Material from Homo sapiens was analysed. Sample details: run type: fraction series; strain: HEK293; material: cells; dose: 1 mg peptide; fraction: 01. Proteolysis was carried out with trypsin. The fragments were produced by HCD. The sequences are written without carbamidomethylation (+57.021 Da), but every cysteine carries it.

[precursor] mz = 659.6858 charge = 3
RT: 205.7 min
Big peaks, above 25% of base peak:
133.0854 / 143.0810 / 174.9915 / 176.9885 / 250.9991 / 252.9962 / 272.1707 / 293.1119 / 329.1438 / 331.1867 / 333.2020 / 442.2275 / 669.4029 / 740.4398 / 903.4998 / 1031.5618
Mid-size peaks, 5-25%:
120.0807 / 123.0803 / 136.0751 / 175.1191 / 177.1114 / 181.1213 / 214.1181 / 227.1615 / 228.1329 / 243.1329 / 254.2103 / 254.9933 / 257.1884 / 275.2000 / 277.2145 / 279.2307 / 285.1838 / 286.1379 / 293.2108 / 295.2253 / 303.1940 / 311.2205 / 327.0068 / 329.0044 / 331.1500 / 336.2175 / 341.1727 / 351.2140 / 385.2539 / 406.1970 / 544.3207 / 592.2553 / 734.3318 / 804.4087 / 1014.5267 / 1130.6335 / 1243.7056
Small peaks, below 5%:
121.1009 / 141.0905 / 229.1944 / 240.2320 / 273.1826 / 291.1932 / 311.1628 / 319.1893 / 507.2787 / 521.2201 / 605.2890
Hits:
#1 [Carbamyl]-VADLYELVQYAGNIIPR | 0.99
Chemical formula: C90H141N23O27; Mass error: -0.6 ppm; Backbone bonds with an ion: 14 of 16; Species: Homo sapiens; Precursor neutral mass: 1976.036 Da
Annotated peaks:
m/z 175.1191: y1
m/z 272.1707: y2
m/z 385.2539: y3
m/z 669.4029: y6
m/z 740.4398: y7
m/z 903.4998: y8
m/z 1031.5618: y9
m/z 1130.6335: y10
m/z 1243.7056: y11
m/z 143.0810: b1
m/z 214.1181: b2
m/z 329.1438: b3
m/z 442.2275: b4
m/z 605.2890: b5
m/z 734.3318: b6
m/z 1014.5267: y9-NH3
m/z 406.1970: LYE internal
m/z 521.2201: DLYE internal
m/z 136.0751: imm Y